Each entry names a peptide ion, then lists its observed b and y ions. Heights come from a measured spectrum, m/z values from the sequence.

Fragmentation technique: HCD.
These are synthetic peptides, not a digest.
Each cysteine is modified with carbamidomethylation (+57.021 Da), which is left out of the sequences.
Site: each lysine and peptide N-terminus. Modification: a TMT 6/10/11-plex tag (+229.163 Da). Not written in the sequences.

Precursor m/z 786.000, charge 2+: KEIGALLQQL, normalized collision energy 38
132.102 4 y1
260.160 7 y2
388.219 3 y3
479.310 72 b5^2
535.852 100 b6^2
587.428 8 b1
592.394 54 b7^2
656.424 41 b8^2
716.471 10 b2
720.453 9 b9^2
829.555 6 b3
886.576 9 b4
957.613 24 b5
1070.697 24 b6
1183.781 15 b7
1311.840 6 b8

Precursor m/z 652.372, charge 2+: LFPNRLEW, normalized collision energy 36
205.097 18 y1
343.254 67 b1
429.263 34 b5^2
485.805 6 b6^2
490.323 100 b2
550.327 35 b7^2
603.325 4 y4
701.418 17 b4
717.368 5 y5
814.421 66 y6
961.489 76 y7

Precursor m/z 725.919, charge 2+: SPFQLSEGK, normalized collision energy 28
317.202 100 b1
376.276 8 y1
433.297 39 y2
561.323 14 b3
562.340 22 y3
567.821 54 y8^2
649.372 51 y4
689.382 31 b4
762.456 34 y5
802.466 28 b5
889.498 12 b6
890.514 13 y6
1018.541 25 b7
1037.583 7 y7
1134.636 87 y8

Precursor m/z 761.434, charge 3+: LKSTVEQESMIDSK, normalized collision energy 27
343.254 7 b1
350.760 3 b2^2
376.276 20 y1
444.800 13 b4^2
463.308 77 y2
494.334 27 b5^2
558.855 47 b6^2
578.335 77 y3
622.884 43 b7^2
648.321 3 y9^2
687.406 97 b8^2
691.419 50 y4
730.922 100 b9^2
796.442 73 b10^2
822.459 23 y5
852.984 43 b11^2
909.491 33 y6
910.497 67 b12^2
954.013 7 b13^2
987.660 7 b5
1038.534 13 y7
1116.703 3 b6
1166.592 7 y8
1244.761 3 b7
1295.635 3 y9

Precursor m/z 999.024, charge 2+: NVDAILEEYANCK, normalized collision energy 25
344.213 19 b1
376.276 17 y1
443.282 27 b2
536.306 16 y2
558.308 100 b3
629.346 30 b4
650.349 21 y3
721.386 23 y4
742.430 55 b5
855.514 31 b6
884.450 31 y5
984.556 28 b7
1013.492 28 y6
1113.599 23 b8
1142.535 29 y7
1255.619 44 y8
1276.662 11 b9
1347.699 12 b10
1368.703 14 y9
1439.740 49 y10
1461.742 5 b11
1554.767 16 y11
1621.773 4 b12
1653.836 6 y12

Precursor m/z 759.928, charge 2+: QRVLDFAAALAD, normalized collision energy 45
134.045 13 y1
205.082 23 y2
358.229 10 b1
494.793 54 b6^2
514.330 10 b2
530.311 100 b7^2
565.830 54 b8^2
601.348 8 b9^2
613.398 4 b3
726.482 6 b4
841.509 48 b5
988.578 12 b6
1059.615 12 b7
1130.652 12 b8

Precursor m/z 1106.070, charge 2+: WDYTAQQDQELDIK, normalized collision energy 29
376.276 49 y1
416.250 20 b1
489.360 100 y2
531.276 58 b2
604.387 17 y3
694.340 17 b3
717.471 14 y4
795.387 19 b4
846.513 7 y5
866.425 20 b5
974.572 37 y6
994.483 19 b6
1089.599 15 y7
1122.542 6 b7
1217.657 6 y8
1237.569 33 b8
1345.716 15 y9
1416.753 8 y10
1494.670 17 b10
1517.801 8 y11
1607.754 7 b11
1680.864 27 y12
1722.781 55 b12
1795.891 13 y13
1835.865 14 b13

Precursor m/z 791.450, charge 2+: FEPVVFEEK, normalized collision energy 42
376.276 57 y1
377.239 96 b1
505.318 37 y2
506.281 100 b2
603.334 27 b3
634.361 23 y3
702.402 37 b4
781.429 33 y4
801.471 21 b5
880.498 18 y5
948.539 7 b6
979.566 3 y6
1076.619 23 y7
1205.661 3 y8
1206.624 3 b8

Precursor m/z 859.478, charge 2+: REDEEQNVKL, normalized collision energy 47
386.271 48 b1
444.717 5 b5^2
489.360 41 y2
508.746 5 b6^2
515.314 24 b2
565.767 9 b7^2
588.428 14 y3
630.341 100 b3
702.471 7 y4
759.383 18 b4
888.426 24 b5
1016.485 7 b6
1130.528 13 b7

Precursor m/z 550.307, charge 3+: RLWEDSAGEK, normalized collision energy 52
193.639 63 b1^2
250.181 3 b2^2
253.163 3 y2^2
343.221 10 b3^2
376.276 100 y1
386.271 45 b1
407.742 21 b4^2
465.256 61 b5^2
499.355 14 b2
505.318 19 y2
508.772 7 b6^2
562.340 46 y3
633.377 12 y4
685.435 8 b3
720.409 7 y5
814.477 9 b4
929.504 22 b5

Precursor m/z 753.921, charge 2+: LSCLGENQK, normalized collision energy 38
343.254 100 b1
376.276 74 y1
430.286 45 b2
504.334 39 y2
590.317 77 b3
618.377 69 y3
703.401 43 b4
747.420 22 y4
760.422 33 b5
804.441 85 y5
889.465 52 b6
917.525 38 y6
1003.508 36 b7
1077.556 24 y7
1131.567 31 b8
1164.588 75 y8

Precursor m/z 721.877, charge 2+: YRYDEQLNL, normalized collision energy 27
132.102 1 y1
246.145 17 y2
359.229 5 y3
414.216 36 b4^2
478.737 11 b5^2
487.287 2 y4
542.767 23 b6^2
549.335 3 b2
599.309 43 b7^2
616.330 3 y5
656.330 100 b8^2
712.398 4 b3
827.425 16 b4
956.468 5 b5
1084.526 7 b6
1197.610 13 b7

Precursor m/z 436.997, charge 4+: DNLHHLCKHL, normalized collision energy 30
132.102 11 y1
269.161 17 y2
313.713 3 y3^2
345.197 19 b1
346.202 27 y6^3
355.195 15 b4^2
373.857 3 b7^3
391.889 18 y7^3
393.728 9 y4^2
423.725 22 b5^2
429.583 4 y8^3
450.270 31 y5^2
459.240 44 b2
467.598 6 y9^3
480.267 10 b6^2
492.943 96 b8^3
518.800 100 y6^2
538.629 58 b9^3
560.282 14 b7^2
572.324 58 b3
587.329 25 y7^2
626.419 3 y3
709.383 26 b4
786.449 11 y4
899.533 3 y5